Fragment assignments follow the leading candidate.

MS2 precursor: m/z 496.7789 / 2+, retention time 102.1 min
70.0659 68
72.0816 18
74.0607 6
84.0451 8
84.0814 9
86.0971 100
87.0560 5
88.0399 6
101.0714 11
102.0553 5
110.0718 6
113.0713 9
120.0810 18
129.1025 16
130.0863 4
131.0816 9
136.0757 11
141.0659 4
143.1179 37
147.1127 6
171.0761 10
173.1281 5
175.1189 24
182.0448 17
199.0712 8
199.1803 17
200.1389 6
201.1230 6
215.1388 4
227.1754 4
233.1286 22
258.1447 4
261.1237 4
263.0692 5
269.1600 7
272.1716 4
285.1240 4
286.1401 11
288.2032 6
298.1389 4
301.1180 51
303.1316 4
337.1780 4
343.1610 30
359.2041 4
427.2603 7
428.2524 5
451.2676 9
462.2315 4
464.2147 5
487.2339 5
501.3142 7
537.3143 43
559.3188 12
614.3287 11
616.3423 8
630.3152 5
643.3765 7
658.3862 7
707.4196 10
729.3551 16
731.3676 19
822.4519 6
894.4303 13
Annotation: 70.07 -> imm. P; 86.10 -> imm. L/I; 88.04 -> imm. D; 143.12 -> a_1; 175.12 -> y_1; 258.14 -> a_2; 269.16 -> y_5++; 272.17 -> y_2; 286.14 -> b_2; 343.16 -> b_3; 537.31 -> y_5; 707.42 -> y_7; 822.45 -> y_8
Best match: (cam)-LDGIPPAPR
Assignment confidence: probable, 85%
Could also be: -
PTMs: carbamidomethylation on the N-terminus
Chemical formula: C44H73N13O13
Precursor error: -1.8 ppm
Explained intensity: 43%
Bonds covered: 6 of 8
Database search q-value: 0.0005
Neutral mass: 991.543 Da

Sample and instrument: Sample conditions: organism: Synechococcus; treatment: cyanophage infection. Cleavage enzyme: trypsin. The instrument in this experiment was Q Exactive; ions were fragmented by HCD.